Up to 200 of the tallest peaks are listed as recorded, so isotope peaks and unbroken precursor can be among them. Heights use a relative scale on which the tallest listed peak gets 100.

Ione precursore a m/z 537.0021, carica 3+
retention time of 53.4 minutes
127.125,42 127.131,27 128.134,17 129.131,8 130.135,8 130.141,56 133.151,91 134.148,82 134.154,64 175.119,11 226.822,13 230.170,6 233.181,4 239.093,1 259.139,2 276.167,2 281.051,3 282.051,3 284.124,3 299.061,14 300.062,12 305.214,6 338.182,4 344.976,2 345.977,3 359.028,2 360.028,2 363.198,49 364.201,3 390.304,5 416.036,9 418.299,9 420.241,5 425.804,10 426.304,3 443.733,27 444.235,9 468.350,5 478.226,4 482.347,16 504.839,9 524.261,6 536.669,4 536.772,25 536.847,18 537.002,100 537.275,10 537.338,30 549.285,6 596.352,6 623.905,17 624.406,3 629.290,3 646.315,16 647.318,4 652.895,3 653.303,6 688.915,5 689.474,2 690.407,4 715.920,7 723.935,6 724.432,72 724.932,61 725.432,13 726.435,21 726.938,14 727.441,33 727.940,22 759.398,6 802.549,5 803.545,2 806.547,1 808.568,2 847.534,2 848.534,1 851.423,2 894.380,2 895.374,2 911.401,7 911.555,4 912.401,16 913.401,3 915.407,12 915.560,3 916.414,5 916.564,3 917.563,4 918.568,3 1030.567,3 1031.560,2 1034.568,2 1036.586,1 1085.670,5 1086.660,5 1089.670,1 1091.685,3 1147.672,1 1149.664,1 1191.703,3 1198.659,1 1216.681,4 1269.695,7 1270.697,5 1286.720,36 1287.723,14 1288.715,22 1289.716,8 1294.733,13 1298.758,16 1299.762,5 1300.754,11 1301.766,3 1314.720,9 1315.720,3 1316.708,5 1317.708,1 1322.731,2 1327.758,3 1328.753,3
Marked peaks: 175.119 y1 +R, 276.167 y2 +T, 363.198 y3 +S, 478.226 y4 +D, 646.315 y6 +PA, 759.398 y7 +L, 1191.703 y8 +K(tmtpro), 596.352 y8 2+, 418.299 b1 +(tmtpro)-I, 425.804 b2 2+ +K(tmtpro), 482.347 b3 2+ +L, 623.905 b6 2+ +PAD, 259.139 y2-NH3, 629.290 y6-NH3, 390.304 a1, 537.002 precursor 3+, 284.124 internal-PAD, 305.214 whole tag, 127.125 reporter ion, 127.131 reporter ion, 128.134 reporter ion, 129.131 reporter ion, 130.135 reporter ion, 130.141 reporter ion, 133.151 reporter ion, 134.148 reporter ion, 134.154 reporter ion, 364.201 y3 iso1, 426.304 b2 2+ iso1, 537.338 precursor 3+ iso1, 624.406 b6 2+ iso1, 647.318 y6 iso1
Suggested sequence: (tmtpro)-IK(tmtpro)LPADSTR - secure
Intensity explained: 49% | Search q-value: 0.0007 | Measured neutral mass: 1607.984 Da

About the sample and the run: The proteins underwent trypsin digestion. Spectra from Orbitrap Fusion Lumos.